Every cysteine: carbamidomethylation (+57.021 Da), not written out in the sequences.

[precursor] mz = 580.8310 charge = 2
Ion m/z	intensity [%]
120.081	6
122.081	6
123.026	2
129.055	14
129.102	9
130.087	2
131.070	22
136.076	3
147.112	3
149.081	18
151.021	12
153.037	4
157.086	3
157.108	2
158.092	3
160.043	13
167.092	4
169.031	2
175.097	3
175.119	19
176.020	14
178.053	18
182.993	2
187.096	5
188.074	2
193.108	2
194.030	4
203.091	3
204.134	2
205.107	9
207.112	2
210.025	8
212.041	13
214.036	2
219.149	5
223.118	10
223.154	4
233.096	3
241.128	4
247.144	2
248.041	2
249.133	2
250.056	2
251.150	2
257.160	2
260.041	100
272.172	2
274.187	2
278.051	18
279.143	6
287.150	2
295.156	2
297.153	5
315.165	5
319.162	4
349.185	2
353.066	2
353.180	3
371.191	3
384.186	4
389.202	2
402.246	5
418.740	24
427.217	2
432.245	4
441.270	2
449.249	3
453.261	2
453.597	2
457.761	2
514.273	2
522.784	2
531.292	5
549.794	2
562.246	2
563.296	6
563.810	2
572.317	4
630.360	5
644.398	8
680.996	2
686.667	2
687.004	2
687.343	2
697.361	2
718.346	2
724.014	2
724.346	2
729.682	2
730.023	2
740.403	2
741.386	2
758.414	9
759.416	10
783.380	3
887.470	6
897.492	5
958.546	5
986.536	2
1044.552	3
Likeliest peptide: VFRQVEQVR
Match confidence: high
Monoisotopic mass: 1159.6462 Da | Bond coverage: 6 of 8 | Neutral mass: 1159.647 Da | Residues the ladder does not order: V1-F2, Q4-V5
Interpreted peaks:
ion	m/z
imm. F	120.081
y1-H2O	157.108
y1-NH3	158.092
y1	175.119
a2	219.149
b2	247.144
y2-NH3	257.160
y2	274.187
y6-NH3^2	371.191
y3	402.246
y7-NH3^2	449.249
y7^2	457.761
b4-NH3	514.273
y8-NH3^2	522.784
y4	531.292
precursor-NH3^2	572.317
y6-H2O	740.403
y6-NH3	741.386
y6	758.414
b6	759.416
b7	887.470
y7-NH3	897.492
a8	958.546
b8	986.536
y8-NH3	1044.552

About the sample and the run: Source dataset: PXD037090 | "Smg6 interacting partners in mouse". Sample source (organism): Mus musculus. Conditions of this sample: material: testis lysate; treatment: immunoprecipitation with anti-SMG7. Proteolysis was carried out with trypsin. Run on LTQ Orbitrap Elite, fragmented with HCD.